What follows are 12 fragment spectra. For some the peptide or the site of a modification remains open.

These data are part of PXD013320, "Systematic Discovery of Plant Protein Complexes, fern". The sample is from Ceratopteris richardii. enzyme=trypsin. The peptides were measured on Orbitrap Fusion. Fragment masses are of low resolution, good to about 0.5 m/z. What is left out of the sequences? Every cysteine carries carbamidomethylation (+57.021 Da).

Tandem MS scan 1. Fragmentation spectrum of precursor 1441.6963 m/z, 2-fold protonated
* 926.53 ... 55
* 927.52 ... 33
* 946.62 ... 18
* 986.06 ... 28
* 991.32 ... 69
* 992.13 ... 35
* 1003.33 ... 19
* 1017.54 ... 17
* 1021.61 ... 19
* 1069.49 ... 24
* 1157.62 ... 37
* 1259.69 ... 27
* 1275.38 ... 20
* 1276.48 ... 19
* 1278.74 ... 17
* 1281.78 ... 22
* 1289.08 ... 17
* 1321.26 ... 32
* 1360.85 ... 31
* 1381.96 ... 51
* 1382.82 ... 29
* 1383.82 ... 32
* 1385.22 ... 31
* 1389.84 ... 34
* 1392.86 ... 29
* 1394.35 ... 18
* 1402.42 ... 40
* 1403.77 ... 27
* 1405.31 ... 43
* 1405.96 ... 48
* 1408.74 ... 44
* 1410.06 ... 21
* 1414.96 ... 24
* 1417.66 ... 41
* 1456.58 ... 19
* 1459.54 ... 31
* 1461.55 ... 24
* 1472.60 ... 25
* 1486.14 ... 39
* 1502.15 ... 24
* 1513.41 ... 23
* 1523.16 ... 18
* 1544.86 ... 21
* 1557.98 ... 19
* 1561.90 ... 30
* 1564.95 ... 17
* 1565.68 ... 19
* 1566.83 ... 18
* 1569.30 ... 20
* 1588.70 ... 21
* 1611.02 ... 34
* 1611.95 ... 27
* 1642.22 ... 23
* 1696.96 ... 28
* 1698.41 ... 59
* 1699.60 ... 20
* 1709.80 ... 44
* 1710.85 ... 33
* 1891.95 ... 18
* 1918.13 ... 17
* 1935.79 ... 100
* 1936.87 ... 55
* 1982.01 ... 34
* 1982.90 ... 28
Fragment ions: b(9) 946.62 | y(9) 991.32 | y(9) 13C 992.13 | y(27)^2 1405.96 | y(14) 1408.74 | y(16) 1611.02 | y(16) 13C 1611.95 | y(17) 1709.80 | y(17) 13C 1710.85 | y(19) 1935.79 | y(19) 13C 1936.87
Ranked matches:
1) AAEEVIFGEPEVTTGASSDLQQVSSMAK selected as M+1 (prob. 35%)
2) another sequence or form (prob. 65%)

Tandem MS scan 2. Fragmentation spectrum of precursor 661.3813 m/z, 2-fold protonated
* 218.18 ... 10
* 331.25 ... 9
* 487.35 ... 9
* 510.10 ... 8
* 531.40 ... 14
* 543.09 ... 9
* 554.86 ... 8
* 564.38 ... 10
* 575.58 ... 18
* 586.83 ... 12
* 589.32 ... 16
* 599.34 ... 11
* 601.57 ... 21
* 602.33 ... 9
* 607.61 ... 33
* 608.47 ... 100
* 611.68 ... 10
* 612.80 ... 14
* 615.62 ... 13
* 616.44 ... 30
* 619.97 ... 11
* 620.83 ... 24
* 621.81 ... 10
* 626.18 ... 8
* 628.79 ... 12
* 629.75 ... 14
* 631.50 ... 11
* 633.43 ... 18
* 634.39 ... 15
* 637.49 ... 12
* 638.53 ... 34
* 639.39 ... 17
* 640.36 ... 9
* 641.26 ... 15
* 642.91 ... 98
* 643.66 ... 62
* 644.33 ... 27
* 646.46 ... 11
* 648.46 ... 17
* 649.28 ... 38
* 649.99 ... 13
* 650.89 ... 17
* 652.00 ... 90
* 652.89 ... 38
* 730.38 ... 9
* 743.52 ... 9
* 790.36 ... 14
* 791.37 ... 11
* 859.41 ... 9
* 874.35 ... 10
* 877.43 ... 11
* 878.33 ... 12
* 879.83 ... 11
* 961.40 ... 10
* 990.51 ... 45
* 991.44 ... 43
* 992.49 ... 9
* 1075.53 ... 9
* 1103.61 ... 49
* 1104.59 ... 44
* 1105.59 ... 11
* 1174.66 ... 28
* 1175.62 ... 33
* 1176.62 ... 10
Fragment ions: y(2) 218.18 | y(3) 331.25 | y(5) 531.40 | b(5)-17 644.33 | precursor-18^2 652.00 | b(6) 790.36 | b(7)-18 859.41 | b(7) 877.43 | b(8) 990.51 | b(9) 1103.61 | b(9) 13C 1104.59 | b(10) 1174.66
Ranked matches:
1) IREVYESIIAK selected as M+1 (prob. 98%)
Source protein: Phosphoribulokinase (KP509_27G016700, A0A8T2RE54)
Residues: 389-399

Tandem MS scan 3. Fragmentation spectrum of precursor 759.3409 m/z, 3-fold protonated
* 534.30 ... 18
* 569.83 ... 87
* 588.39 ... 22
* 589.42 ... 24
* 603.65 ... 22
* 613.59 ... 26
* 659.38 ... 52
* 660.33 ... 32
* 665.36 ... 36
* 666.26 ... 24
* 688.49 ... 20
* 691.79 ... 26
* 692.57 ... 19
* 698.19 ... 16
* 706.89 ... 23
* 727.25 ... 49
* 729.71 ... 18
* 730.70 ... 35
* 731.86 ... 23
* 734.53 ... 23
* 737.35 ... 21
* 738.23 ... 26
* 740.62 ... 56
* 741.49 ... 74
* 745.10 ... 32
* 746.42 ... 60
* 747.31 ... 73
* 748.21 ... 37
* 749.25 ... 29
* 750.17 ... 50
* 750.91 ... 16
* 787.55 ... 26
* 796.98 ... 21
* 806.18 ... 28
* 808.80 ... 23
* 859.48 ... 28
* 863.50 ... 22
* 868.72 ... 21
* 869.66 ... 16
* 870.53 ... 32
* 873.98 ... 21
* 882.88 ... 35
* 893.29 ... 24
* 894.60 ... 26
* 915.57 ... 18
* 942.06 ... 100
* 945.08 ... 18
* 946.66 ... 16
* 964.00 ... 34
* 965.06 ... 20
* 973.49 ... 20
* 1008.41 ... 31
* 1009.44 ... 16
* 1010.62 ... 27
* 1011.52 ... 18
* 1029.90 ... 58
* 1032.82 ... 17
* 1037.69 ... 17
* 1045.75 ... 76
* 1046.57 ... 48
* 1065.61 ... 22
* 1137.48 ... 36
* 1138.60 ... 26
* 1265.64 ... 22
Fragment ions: b(10)^2 534.30 | b(11)^2 569.83 | y(5) 659.38 | b(6) 665.36 | b(13)^2 691.79 | y(12)^2 706.89 | y(6) 746.42 | y(14)^2 806.18 | b(15)^2 808.80 | b(8) or y(15)^2 863.50 | b(16)^2 882.88 | y(8) 1008.41 | y(8) 13C 1009.44 | b(18)^2 1029.90 | y(9) 1137.48 | y(11) 1265.64
Ranked matches:
1) HVLEADPTM(ox)GAEDFSFYMAK selected as M+1 (prob. 99%)
Source protein: Peptidase M20 dimerisation domain-containing protein (KP509_33G040500, A0A8T2QPA9)
Residues: 223-242

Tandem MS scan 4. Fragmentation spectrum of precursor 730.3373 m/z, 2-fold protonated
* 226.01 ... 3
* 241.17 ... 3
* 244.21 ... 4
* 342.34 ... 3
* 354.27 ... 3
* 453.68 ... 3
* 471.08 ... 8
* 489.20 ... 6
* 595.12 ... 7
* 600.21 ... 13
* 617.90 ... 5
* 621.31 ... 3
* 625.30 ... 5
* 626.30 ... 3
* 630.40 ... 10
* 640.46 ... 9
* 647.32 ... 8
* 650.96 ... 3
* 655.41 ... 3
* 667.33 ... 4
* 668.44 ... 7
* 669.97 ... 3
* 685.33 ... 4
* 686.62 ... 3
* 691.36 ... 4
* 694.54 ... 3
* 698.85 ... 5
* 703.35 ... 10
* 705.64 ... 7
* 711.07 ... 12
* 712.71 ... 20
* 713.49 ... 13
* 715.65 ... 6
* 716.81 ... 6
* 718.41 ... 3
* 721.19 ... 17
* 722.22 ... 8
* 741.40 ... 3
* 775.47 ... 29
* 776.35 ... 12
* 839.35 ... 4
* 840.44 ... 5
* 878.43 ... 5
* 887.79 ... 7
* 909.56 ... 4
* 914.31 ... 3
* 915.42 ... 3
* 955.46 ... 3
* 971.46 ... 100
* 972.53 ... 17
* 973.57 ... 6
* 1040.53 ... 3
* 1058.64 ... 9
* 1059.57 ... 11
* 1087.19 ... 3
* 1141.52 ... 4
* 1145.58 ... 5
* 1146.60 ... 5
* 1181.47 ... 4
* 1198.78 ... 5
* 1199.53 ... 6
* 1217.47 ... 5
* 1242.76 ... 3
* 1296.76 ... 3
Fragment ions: y(2) 244.21 | b(5)-18 471.08 | b(5) 489.20 | y(13)^2 630.40 | b(7)-18 667.33 | b(7)-17 668.44 | b(7) 685.33 | y(7) 718.41 | precursor-18^2 721.19 | y(8) 775.47 | y(8) 13C 776.35 | b(9)-17 839.35 | y(10) 971.46 | y(10) 13C 972.53 | y(11)-18 1040.53 | y(11) 1058.64 | a(12) 1059.57 | y(12) 1145.58 | b(13)-17 1199.53
Ranked matches:
1) AENSSPVGNGSSEPK (prob. 99%)
Source protein: Aldehyde dehydrogenase domain-containing protein (KP509_24G037400, A0A8T2RTV5)
Residues: 4-18

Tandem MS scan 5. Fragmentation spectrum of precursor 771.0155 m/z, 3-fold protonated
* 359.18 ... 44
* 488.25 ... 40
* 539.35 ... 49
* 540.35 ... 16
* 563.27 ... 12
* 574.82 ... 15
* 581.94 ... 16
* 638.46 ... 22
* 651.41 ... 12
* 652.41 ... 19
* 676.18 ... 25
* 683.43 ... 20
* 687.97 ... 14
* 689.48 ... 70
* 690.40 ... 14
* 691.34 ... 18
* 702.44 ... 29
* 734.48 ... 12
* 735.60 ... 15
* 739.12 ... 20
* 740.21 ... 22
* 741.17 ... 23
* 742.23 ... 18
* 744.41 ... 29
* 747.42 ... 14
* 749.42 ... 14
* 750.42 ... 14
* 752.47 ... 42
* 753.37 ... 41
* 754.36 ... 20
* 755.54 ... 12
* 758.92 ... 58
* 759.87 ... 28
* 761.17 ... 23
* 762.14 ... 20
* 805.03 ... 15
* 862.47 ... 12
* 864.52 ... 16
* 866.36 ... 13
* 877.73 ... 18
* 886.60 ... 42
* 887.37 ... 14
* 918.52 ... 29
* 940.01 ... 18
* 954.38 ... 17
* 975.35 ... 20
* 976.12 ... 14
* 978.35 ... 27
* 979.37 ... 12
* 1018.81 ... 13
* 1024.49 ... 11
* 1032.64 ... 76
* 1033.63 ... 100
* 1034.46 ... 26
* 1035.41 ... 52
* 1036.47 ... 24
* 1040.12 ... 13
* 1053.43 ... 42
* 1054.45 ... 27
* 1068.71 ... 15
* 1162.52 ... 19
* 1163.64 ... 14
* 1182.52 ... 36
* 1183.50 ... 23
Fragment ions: y(10)^2 574.82 | b(10)^2 581.94 | b(11)^2 638.46 | y(5) 691.34 | y(16)^2 918.52 | y(8) 978.35 | y(8) 13C 979.37 | y(18)^2 1032.64 | y(9) 1035.41 | y(9) 13C 1036.47 | b(19)^2 1068.71 | b(10) 1162.52 | b(10) 13C 1163.64
Ranked matches:
1) FVDISKEDLDLGGDDEEEER selected as M+1 (prob. 99%)
Source protein: Histidine kinase/HSP90-like ATPase domain-containing protein (KP509_31G021500, A0A8T2QW36)
Residues: 614-633

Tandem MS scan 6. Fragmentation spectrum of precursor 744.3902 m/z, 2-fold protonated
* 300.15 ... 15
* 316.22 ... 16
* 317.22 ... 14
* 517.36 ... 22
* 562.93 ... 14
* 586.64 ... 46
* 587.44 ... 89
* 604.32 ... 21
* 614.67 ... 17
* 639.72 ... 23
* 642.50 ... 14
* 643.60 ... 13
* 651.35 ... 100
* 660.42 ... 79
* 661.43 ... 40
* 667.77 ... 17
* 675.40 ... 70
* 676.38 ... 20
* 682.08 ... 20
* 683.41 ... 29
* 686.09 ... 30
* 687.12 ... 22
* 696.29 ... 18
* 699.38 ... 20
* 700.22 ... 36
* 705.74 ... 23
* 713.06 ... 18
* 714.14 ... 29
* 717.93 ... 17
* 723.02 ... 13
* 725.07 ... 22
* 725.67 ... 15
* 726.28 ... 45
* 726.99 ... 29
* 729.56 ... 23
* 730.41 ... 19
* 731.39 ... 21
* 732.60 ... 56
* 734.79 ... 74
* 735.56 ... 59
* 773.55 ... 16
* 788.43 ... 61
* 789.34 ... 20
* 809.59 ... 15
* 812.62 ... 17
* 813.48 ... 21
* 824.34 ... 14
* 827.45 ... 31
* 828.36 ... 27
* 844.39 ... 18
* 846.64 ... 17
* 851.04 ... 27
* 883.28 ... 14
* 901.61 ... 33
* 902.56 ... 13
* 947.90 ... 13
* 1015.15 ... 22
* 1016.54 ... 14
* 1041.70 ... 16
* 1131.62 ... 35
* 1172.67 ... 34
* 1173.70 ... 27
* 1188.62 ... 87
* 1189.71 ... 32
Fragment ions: b(3) 300.15 | y(4) 517.36 | y(5) 604.32 | y(12)^2 651.35 | y(6) 675.40 | y(6) 13C 676.38 | b(7) 700.22 | y(7) 788.43 | y(7) 13C 789.34 | b(8) 813.48 | y(8) 901.61 | y(8) 13C 902.56 | y(9) 1016.54 | y(10) 1131.62 | y(11) 1188.62 | y(11) 13C 1189.71
Ranked matches:
1) DAIGN(deam)DIIASAWLK (prob. 98%)
Source protein: plastoquinol--plastocyanin reductase (KP509_17G073200, A0A8T2SX96)
Residues: 110-123

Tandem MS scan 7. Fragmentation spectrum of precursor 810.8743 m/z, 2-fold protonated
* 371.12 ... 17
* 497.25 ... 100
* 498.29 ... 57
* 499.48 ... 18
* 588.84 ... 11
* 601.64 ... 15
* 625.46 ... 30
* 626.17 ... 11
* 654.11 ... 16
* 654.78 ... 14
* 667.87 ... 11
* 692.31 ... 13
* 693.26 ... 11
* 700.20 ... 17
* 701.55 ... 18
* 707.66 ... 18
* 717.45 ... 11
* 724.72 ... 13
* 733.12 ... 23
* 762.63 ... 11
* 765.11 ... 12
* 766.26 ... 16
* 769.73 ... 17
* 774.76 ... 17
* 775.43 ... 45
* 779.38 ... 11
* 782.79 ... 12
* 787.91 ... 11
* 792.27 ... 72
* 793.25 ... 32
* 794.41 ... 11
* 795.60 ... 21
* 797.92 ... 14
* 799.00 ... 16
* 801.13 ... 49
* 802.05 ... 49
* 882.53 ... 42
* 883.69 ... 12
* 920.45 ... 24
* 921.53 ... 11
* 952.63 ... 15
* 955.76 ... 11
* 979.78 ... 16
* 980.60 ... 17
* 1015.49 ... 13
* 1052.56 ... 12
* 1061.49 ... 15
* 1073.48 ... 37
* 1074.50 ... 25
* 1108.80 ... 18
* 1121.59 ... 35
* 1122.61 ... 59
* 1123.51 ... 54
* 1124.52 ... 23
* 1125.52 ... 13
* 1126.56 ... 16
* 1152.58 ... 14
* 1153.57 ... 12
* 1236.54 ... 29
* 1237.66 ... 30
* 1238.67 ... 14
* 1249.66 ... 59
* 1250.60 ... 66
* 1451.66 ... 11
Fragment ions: b(4) 371.12 | y(11)^2 625.46 | y(6) 692.31 | b(7) 700.20 | y(14)^2 774.76 | precursor-18^2 801.13 | y(8) 920.45 | y(8) 13C 921.53 | b(11)-17 1126.56 | y(10) 1152.58 | y(10) 13C 1153.57 | y(11) 1249.66 | y(13) 1451.66
Ranked matches:
1) APSDPTMDLNTQMAK selected as M+1 (prob. 65%)
2) another sequence or form (prob. 35%)

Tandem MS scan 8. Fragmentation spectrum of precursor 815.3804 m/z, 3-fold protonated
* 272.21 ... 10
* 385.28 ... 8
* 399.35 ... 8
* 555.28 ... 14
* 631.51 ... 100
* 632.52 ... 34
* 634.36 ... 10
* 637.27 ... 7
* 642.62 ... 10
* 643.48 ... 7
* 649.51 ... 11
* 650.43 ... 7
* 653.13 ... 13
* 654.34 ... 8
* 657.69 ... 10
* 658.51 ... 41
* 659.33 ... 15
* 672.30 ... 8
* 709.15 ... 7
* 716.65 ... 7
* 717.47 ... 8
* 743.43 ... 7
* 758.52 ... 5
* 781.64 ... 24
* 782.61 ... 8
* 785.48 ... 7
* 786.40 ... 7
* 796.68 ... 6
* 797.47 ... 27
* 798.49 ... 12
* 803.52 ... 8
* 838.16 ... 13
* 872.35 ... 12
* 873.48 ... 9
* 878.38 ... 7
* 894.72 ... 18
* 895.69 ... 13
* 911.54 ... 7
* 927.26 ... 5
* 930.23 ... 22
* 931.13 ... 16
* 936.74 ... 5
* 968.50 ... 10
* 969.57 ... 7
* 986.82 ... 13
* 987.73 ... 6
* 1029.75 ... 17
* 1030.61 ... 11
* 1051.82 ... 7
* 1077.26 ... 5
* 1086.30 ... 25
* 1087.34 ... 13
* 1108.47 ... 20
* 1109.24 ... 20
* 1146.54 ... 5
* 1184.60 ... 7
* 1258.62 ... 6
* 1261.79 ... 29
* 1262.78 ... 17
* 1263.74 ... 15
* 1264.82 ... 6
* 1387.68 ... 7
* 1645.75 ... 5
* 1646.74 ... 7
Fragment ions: y(2) 272.21 | y(3) 385.28 | y(6)^2 399.35 | b(5)-18 555.28 | y(11)^2 649.51 | b(6) 672.30 | b(7) 743.43 | y(6) 797.47 | y(6) 13C 798.49 | b(8) 872.35 | y(7) 911.54 | y(8) 968.50 | y(8) 13C 969.57 | b(18)^2 1029.75 | b(19)^2 1086.30 | y(10) 1184.60 | b(11) 1258.62 | b(12) 1387.68 | b(15) 1645.75
Ranked matches:
1) EGQEEVAESWLESGNPWEIPR selected as M+2 (prob. 99%)
Source protein: Alpha-1,4 glucan phosphorylase (KP509_11G073600, A0A8T2TR40)
Residues: 246-266

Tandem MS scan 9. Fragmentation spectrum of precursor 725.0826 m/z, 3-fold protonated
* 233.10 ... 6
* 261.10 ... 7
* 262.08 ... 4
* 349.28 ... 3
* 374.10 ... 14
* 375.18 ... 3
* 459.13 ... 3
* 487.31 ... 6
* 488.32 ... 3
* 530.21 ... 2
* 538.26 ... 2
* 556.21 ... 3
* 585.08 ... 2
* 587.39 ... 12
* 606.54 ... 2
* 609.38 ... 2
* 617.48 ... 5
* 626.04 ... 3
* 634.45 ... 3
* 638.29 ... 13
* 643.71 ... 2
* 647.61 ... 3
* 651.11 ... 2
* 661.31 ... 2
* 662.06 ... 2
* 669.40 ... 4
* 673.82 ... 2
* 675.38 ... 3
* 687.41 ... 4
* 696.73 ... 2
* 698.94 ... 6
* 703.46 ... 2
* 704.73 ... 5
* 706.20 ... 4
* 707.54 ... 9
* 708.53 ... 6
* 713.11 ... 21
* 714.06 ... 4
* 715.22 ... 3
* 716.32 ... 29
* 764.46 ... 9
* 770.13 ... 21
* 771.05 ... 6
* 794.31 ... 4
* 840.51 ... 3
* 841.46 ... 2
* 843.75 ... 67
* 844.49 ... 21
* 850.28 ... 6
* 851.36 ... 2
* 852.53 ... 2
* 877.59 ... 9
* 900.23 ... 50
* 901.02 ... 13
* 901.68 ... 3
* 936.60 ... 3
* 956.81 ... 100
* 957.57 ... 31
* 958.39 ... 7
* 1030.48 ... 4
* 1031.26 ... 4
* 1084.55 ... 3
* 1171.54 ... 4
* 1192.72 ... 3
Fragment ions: a(2) 233.10 | b(2) 261.10 | b(3) 374.10 | b(3) 13C 375.18 | b(4) 487.31 | b(4) 13C 488.32 | b(5) 634.45 | y(17)^3 638.29 | y(13)^2 713.11 | y(14)^2 770.13 | y(8) 840.51 | y(8) 13C 841.46 | y(15)^2 843.75 | y(16)^2 900.23 | y(17)^2 or b(17)^2 956.81
Ranked matches:
1) LFLLFNPEDDKPVAIVTLK selected as M+1 (prob. 98%)
Source protein: Peptidase M50 domain-containing protein (KP509_26G054600, A0A8T2RL19)
Residues: 199-217

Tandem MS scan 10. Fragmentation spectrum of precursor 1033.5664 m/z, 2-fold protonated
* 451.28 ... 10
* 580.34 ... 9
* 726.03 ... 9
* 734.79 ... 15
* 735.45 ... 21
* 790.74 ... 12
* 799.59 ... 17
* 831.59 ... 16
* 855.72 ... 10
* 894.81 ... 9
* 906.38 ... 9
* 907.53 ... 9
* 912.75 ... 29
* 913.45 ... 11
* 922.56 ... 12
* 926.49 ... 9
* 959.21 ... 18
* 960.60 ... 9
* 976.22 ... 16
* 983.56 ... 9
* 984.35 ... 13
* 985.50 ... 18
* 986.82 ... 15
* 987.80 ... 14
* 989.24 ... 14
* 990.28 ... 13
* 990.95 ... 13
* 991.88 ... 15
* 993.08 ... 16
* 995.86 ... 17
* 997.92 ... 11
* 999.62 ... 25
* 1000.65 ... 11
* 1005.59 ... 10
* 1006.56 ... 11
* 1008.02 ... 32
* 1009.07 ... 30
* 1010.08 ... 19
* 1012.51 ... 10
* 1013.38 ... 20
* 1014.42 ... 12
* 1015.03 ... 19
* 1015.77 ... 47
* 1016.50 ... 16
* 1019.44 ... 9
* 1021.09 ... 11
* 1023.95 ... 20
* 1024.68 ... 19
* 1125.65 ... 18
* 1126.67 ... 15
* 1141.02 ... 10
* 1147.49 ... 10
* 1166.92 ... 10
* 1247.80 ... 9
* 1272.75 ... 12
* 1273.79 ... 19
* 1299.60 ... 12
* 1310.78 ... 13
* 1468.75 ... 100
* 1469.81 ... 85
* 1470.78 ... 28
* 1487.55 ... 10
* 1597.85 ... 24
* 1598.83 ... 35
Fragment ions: b(4)-17 451.28 | b(5)-17 580.34 | y(14)^2 799.59 | y(16)^2 or a(8) 912.75 | b(8)-18 922.56 | y(8) 926.49 | precursor-18^2 1023.95 | y(10) 1125.65 | y(10) 13C 1126.67 | y(11) 1272.75 | y(13) 1468.75 | y(13) 13C 1469.81 | y(14) 1597.85
Ranked matches:
1) QILIEPVFAQWIQSAHGK selected as M+1 (prob. 90%)

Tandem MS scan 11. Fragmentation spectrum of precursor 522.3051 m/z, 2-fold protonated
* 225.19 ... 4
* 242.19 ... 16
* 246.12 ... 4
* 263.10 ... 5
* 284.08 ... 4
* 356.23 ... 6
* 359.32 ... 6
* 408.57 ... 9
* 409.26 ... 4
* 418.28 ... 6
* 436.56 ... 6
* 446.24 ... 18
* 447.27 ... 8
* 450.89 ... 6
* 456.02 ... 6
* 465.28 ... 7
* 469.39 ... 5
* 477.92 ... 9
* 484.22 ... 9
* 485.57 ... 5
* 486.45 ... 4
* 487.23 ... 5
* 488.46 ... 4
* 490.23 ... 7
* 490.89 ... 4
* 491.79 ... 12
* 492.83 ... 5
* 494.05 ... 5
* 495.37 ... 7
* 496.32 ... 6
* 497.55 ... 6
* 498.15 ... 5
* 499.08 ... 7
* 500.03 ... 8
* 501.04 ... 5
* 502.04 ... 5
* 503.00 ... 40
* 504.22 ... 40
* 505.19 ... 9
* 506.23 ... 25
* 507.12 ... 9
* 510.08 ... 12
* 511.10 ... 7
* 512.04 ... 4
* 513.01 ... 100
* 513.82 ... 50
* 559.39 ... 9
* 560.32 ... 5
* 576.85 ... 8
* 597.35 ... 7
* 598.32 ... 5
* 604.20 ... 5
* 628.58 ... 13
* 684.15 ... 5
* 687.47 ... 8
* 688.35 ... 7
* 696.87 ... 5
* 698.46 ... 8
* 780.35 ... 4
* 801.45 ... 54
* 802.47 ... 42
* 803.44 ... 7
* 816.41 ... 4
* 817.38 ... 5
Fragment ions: b(2)-17 225.19 | b(2) 242.19 | y(2) 246.12 | b(3) 356.23 | y(3) 359.32 | y(4) 446.24 | y(4) 13C 447.27 | b(4) 484.22 | precursor-18^2 513.01 | y(5) 559.39 | b(5) 597.35 | y(6) 687.47 | y(7) 801.45
Ranked matches:
1) LQNQISLAR selected as M+1 (prob. 99%)

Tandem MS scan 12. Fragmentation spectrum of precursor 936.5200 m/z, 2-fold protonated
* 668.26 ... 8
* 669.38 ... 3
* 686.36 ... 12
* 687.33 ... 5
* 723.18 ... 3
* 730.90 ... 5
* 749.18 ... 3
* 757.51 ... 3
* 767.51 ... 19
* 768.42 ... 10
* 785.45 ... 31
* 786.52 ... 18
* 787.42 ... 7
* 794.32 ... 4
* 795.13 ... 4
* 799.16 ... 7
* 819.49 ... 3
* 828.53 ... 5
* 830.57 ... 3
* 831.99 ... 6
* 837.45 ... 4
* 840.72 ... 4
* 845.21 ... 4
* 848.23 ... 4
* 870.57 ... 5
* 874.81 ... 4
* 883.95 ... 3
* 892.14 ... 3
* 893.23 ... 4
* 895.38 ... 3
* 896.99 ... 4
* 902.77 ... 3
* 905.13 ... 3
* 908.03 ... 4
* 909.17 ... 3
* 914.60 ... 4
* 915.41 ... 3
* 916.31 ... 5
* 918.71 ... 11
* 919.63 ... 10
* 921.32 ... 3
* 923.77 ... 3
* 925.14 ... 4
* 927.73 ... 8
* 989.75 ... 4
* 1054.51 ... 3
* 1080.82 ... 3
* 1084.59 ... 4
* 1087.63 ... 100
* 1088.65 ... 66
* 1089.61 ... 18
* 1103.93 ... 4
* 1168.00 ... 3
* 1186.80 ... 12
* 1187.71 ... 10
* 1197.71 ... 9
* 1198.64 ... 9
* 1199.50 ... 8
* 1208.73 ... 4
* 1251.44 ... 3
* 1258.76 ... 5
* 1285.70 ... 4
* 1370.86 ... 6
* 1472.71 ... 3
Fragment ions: no ion series assigned
Ranked matches: no peptide assigned